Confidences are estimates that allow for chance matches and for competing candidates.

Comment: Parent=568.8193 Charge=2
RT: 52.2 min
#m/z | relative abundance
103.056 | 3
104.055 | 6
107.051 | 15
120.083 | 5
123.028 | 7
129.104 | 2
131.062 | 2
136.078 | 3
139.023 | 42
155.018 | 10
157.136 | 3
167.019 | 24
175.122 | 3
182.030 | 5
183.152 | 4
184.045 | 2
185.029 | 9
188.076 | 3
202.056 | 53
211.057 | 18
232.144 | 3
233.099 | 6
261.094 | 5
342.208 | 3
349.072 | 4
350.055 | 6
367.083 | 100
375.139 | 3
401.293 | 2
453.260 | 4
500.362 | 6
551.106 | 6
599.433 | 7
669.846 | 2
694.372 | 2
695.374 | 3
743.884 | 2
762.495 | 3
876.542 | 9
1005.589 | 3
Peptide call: MENYVVLLR 90%
Modified residues: none
Formula: C51H85N13O14S
Bond coverage: 7 of 8
Precursor neutral mass: 1135.624 Da
Interpreted peaks:
175.122: y1
401.293: y3
500.362: y4
599.433: y5
762.495: y6
876.542: y7
1005.589: y8
261.094: b2
375.139: b3
233.099: a2
104.055: imm(M)
136.078: imm(Y)

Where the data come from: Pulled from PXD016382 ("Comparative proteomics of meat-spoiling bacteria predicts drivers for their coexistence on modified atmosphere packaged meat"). Sample details: material: bacterial cells; medium: meat simulation medium; time: exponential growth phase. Peptides were produced with trypsin as the protease. Run on Q Exactive HF-X, fragmented with HCD.